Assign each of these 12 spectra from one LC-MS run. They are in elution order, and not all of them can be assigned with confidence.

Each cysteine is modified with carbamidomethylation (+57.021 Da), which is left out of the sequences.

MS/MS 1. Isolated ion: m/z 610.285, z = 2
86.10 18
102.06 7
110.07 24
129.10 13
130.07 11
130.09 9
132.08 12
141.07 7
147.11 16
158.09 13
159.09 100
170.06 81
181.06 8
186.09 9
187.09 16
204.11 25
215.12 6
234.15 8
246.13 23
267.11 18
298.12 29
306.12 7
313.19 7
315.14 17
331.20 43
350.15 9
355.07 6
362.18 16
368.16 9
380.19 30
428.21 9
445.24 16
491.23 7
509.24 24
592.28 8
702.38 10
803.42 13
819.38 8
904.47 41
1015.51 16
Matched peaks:
y1+: 147.11
y1-H2O+: 129.10
y1-NH3+: 130.09
a2+: 246.13
imm(L/I): 86.10
imm(E): 102.06
Match: CIEALAGNEDK [60%] / something unlisted [40%]
Likely also present: WQTTGSINPSK (2+, m/z 609.81): y2+ 234.15, b2+ 315.14, y3+ 331.20, y4+ 445.24, y7+ 702.38, y8+ 803.42, y9+ 904.47

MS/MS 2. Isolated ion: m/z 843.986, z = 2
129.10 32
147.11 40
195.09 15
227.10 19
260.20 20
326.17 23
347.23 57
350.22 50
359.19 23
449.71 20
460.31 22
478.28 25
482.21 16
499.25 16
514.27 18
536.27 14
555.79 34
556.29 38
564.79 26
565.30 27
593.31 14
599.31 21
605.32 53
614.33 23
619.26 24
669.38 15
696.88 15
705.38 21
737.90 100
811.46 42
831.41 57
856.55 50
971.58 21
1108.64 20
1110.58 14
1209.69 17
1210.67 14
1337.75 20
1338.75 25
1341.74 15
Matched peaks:
y1+: 147.11
y2+: 260.20
y3+: 347.23
y4+: 460.31
y8+: 856.55
y9+: 971.58
y10+: 1108.64
y11+: 1209.69
y13+: 1337.75
y13++: 669.38
y14++: 737.90
b3+: 350.22
b5+: 478.28
b8+: 831.41
b10++: 514.27
b11++: 564.79
b12++: 614.33
y1-H2O+: 129.10
b11-H2O++: 555.79
b12-H2O++: 605.32
b14-H2O++: 705.38
HG internal: 195.09
b11++ iso1: 565.30
y13+ iso1: 1338.75
Match: LVHGATHDPVTVISIK [99%]

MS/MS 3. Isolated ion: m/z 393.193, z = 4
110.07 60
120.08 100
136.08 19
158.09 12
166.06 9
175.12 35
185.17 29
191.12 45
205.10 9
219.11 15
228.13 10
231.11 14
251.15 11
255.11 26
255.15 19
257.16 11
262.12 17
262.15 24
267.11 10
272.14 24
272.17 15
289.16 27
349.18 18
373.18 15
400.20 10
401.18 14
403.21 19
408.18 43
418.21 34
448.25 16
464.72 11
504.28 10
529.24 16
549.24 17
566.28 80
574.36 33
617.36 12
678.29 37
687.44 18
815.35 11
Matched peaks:
y1+: 175.12
y2+: 289.16
y3+: 418.21
y4+: 549.24
y5+: 678.29
y6+: 815.35
y6++: 408.18
y7++: 464.72
b2+: 272.14
b3+: 401.18
b4+: 529.24
y1-NH3+: 158.09
y3-H2O+: 400.20
b2-NH3+: 255.11
a3+: 373.18
IH internal: 251.15
HE internal: 267.11
imm(H): 110.07
Match: DREQLIHEMENR [99%]

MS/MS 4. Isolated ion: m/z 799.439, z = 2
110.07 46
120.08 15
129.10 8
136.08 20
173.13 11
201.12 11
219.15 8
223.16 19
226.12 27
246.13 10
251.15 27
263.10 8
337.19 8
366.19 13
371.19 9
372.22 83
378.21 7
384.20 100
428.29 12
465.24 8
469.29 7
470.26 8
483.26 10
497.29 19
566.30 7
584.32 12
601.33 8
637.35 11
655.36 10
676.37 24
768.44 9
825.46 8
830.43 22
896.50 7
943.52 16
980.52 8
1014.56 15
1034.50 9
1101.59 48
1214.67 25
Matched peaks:
y3+: 372.22
y5+: 601.33
y8+: 830.43
y9+: 943.52
y10+: 1014.56
y11+: 1101.59
y12+: 1214.67
y13++: 676.37
b3+: 384.20
b4+: 497.29
b5+: 584.32
b6+: 655.36
b7+: 768.44
b8+: 825.46
b9+: 896.50
y1-H2O+: 129.10
y4-NH3+: 483.26
b3-H2O+: 366.19
b6-H2O+: 637.35
a2+: 219.15
a4+: 469.29
LS-CO internal: 173.13
LS internal: 201.12
HL-CO internal: 223.16
QP internal: 226.12
HL internal: 251.15
imm(H): 110.07
imm(F): 120.08
Match: FVHLSALGATTQPQK [99%]

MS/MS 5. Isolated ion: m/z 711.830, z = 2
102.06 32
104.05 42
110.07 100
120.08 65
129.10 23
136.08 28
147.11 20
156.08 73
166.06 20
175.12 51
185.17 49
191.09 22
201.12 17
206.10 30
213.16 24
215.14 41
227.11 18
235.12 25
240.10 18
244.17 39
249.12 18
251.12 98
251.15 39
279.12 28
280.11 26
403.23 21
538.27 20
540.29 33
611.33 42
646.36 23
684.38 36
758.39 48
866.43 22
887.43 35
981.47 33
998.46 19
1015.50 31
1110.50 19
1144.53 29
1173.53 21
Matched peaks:
y1+: 175.12
y3+: 403.23
y4+: 540.29
y5+: 611.33
y6+: 758.39
y7+: 887.43
y8+: 1015.50
y9+: 1144.53
b2+: 279.12
y8-NH3+: 998.46
a2+: 251.12
imm(E): 102.06
imm(M): 104.05
imm(H): 110.07
imm(F): 120.08
Match: MFEQEFAHVER [99%]

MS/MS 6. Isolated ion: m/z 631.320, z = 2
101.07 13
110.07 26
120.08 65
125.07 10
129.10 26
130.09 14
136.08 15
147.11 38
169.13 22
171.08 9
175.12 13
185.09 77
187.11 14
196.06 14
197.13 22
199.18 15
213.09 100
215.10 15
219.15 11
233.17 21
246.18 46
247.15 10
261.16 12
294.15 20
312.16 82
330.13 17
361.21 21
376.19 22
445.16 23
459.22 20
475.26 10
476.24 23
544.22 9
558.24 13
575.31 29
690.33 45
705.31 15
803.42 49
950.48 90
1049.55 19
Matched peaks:
y1+: 147.11
y2+: 246.18
y3+: 361.21
y4+: 476.24
y5+: 575.31
y6+: 690.33
y7+: 803.42
y8+: 950.48
y9+: 1049.55
b2+: 213.09
b3+: 312.16
b4+: 459.22
y1-H2O+: 129.10
y1-NH3+: 130.09
b3-H2O+: 294.15
a2+: 185.09
PV-CO internal: 169.13
DV-CO internal: 187.11
PV internal: 197.13
DV internal: 215.10
VF-CO internal: 219.15
FI-CO internal: 233.17
VF internal: 247.15
FI internal: 261.16
DVD internal: 330.13
FID internal: 376.19
DVDD internal: 445.16
VFID internal: 475.26
imm(F): 120.08
Match: DPVFIDVDDVK [99%]

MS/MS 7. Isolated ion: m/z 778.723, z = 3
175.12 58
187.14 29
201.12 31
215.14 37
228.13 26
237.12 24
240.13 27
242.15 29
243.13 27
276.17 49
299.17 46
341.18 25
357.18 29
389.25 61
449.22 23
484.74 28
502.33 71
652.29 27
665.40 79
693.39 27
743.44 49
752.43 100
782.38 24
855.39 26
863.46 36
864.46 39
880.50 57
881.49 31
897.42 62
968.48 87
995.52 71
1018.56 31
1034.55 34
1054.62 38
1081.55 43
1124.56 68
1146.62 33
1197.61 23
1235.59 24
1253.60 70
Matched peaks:
y1+: 175.12
y2+: 276.17
y3+: 389.25
y4+: 502.33
y5+: 665.40
y6+: 752.43
y7+: 880.50
y8+: 995.52
y9+: 1124.56
y10+: 1253.60
b8+: 897.42
b9+: 968.48
b10+: 1081.55
y7-NH3+: 863.46
y10-H2O+: 1235.59
IT-CO internal: 187.14
IT internal: 215.14
LE internal: 243.13
y7-NH3+ iso1: 864.46
Match: LPLESQNDALEEDQSYIITR [99%]

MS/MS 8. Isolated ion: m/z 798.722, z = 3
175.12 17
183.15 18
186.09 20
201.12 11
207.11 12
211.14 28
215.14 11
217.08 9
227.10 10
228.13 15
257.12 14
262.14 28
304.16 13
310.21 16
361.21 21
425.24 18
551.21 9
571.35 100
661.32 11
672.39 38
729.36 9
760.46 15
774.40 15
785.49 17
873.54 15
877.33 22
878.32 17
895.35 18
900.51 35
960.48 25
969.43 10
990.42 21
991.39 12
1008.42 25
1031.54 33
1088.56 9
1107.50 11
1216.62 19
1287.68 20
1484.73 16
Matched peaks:
y2+: 262.14
y3+: 361.21
y5+: 571.35
y6+: 672.39
y7+: 785.49
y8+: 900.51
y9+: 1031.54
y11+: 1216.62
y12+: 1287.68
b5+: 551.21
b9+: 895.35
b10+: 1008.42
b11+: 1107.50
b9-H2O+: 877.33
b9-NH3+: 878.32
b10-H2O+: 990.42
b10-NH3+: 991.39
a2+: 207.11
PL-CO internal: 183.15
GQ internal: 186.09
SL internal: 201.12
PL internal: 211.14
LT internal: 215.14
VAG internal: 228.13
AGQ internal: 257.12
PLV internal: 310.21
PLVD internal: 425.24
Match: YADNSAADSLVAGQMDLTPLVDK [99%]

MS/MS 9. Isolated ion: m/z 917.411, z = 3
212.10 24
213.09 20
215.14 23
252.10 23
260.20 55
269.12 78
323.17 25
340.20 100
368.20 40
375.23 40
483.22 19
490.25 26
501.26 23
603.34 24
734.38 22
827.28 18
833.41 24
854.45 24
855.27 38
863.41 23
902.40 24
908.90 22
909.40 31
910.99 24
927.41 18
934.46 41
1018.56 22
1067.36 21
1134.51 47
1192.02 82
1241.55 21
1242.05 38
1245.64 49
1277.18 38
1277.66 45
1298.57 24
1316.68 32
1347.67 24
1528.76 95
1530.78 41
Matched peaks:
y2+: 260.20
y3+: 375.23
y4+: 490.25
y5+: 603.34
y6+: 734.38
y7+: 863.41
y8+: 934.46
y11+: 1245.64
y12+: 1316.68
y14+: 1528.76
y15++: 833.41
y21++: 1134.51
y22++: 1192.02
y23++: 1241.55
y24++: 1298.57
b3+: 269.12
b4+: 368.20
b5+: 483.22
b18++: 908.90
b3-NH3+: 252.10
a4+: 340.20
PN internal: 212.10
PD internal: 213.09
TL internal: 215.14
b18++ iso1: 909.40
Match: GPNVDGDDAEDHPDAPTLAEMLDDLK [99%]

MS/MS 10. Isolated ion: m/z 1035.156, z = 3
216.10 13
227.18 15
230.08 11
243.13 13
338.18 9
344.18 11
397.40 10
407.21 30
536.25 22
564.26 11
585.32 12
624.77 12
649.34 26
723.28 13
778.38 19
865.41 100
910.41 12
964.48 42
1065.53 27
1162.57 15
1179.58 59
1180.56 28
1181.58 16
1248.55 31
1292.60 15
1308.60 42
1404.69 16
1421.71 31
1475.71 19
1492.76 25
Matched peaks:
y3+: 407.21
y4+: 536.25
y5+: 649.34
y6+: 778.38
y7+: 865.41
y8+: 964.48
y9+: 1065.53
y10+: 1179.58
y11+: 1308.60
y12+: 1421.71
y13+: 1492.76
b2+: 227.18
b11+: 1248.55
y10-NH3+: 1162.57
y12-NH3+: 1404.69
y13-NH3+: 1475.71
NT internal: 216.10
LE internal: 243.13
LET internal: 344.18
Match: LLMDSESTQNEYSLALENTVSELETMR [90%]

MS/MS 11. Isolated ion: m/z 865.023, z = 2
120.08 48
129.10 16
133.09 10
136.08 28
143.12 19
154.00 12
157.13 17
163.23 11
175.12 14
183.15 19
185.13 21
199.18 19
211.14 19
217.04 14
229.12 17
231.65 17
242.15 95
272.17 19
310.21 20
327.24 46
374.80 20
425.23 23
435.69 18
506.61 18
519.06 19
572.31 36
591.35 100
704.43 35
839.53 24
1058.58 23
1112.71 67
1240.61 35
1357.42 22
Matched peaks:
y5+: 591.35
y6+: 704.43
y10+: 1112.71
b2+: 185.13
b3+: 242.15
y1-H2O+: 129.10
a2+: 157.13
PL-CO internal: 183.15
PL internal: 211.14
PLV internal: 310.21
imm(F): 120.08
Match: LAGLFDPLVVLPFISK [90%]

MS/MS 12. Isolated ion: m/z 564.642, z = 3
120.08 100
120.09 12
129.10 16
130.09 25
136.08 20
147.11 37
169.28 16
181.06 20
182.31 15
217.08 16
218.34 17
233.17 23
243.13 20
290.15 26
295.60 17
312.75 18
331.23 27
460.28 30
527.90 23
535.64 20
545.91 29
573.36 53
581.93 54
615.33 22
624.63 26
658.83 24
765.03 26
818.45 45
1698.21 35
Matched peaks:
y1+: 147.11
y3+: 331.23
y4+: 460.28
y5+: 573.36
y7+: 818.45
b3+: 290.15
y1-H2O+: 129.10
y1-NH3+: 130.09
IE internal: 243.13
imm(F): 120.08
Match: AAFIETLQNMLEALK [90%]

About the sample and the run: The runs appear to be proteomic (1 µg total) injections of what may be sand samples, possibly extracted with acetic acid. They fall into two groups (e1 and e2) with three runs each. The sample was digested using trypsin. Fragmentation technique: HCD.